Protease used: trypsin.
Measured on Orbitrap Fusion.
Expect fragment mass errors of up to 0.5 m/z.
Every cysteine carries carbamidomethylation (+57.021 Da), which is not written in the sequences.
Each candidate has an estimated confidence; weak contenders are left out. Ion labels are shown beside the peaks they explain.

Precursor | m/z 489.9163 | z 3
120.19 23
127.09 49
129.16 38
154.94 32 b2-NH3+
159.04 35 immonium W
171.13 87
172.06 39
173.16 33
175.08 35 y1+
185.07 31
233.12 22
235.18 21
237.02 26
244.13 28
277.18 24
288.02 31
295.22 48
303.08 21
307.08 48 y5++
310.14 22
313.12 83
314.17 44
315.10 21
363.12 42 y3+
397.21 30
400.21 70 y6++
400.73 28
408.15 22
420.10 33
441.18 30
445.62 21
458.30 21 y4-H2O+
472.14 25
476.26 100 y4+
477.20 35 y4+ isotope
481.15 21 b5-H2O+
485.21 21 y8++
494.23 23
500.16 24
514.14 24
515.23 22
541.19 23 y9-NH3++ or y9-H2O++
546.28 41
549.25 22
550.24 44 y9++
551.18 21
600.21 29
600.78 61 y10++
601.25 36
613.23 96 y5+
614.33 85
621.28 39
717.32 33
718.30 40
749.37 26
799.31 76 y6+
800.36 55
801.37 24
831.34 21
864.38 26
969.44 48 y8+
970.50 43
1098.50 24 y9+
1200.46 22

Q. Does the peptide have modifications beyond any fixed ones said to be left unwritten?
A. Nope.

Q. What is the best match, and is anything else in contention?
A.
1. GNPTEGLWHLSTR 0.99

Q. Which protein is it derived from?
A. Peptidase S8 and S53, subtilisin, kexin, sedolisin (Tery_0117, Q11A60), residues 890 to 902.

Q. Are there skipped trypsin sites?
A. It has none.

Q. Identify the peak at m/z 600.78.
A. The ion y10++ accounts for m/z 600.78: the last 10 residues (TEGLWHLSTR), charge 2+.